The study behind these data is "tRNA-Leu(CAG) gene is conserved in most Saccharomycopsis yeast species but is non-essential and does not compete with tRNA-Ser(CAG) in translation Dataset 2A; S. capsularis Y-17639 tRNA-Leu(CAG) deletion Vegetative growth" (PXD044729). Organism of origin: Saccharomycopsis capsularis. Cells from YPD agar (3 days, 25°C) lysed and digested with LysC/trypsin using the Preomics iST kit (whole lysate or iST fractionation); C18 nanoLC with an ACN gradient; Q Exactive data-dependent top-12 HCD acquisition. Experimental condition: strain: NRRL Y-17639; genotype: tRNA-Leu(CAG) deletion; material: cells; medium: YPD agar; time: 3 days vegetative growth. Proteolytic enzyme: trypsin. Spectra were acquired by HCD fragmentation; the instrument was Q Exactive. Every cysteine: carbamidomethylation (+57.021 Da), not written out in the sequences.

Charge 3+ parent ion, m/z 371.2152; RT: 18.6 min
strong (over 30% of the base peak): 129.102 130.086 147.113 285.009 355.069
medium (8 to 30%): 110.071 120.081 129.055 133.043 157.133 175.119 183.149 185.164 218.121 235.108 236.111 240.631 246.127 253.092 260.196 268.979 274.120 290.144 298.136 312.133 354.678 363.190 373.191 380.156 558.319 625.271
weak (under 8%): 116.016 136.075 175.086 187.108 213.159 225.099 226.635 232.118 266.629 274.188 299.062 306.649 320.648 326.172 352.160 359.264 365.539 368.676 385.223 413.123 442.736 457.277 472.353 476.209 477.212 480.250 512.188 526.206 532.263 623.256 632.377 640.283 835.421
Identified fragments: y1 +K = 147.113 | y2 +I = 260.196 | y3 +V = 359.264 | y4 +I = 472.353 | y5 +C = 632.377 | y6 2+ +H = 385.223 | y7 2+ +D = 442.736 | b4 = 480.250 | b4 2+ = 240.631 | b5 +C = 640.283 | b5 2+ = 320.648 | y1-H2O = 129.102 | y1-NH3 = 130.086 | b3-NH3 = 326.172 | b4-NH3 2+ = 232.118 | b5-NH3 = 623.256 | b5-NH3 2+ = 312.133 | b6-NH3 2+ = 368.676 | b7-NH3 = 835.421 | parent-NH3 3+ = 365.539 | int. VDH = 352.160 | int. CIV = 373.191 | int. DHC = 413.123 | int. VDHC = 512.188 | int. DHCI = 526.206 | H immonium = 110.071 | C(cam) immonium = 133.043
Best match: KVDHCIVIK
Conf.: 0.99
Formula: C49H86N14O13S
Share of listed intensity explained: 42%
Backbone bonds with an ion: 7 of 8
Protein: Inositol-3-phosphate synthase (DASC09_017310, A0AAV5QIA6)
Precursor neutral mass: 1110.624 Da
Peptide ends: one end was not made by the enzyme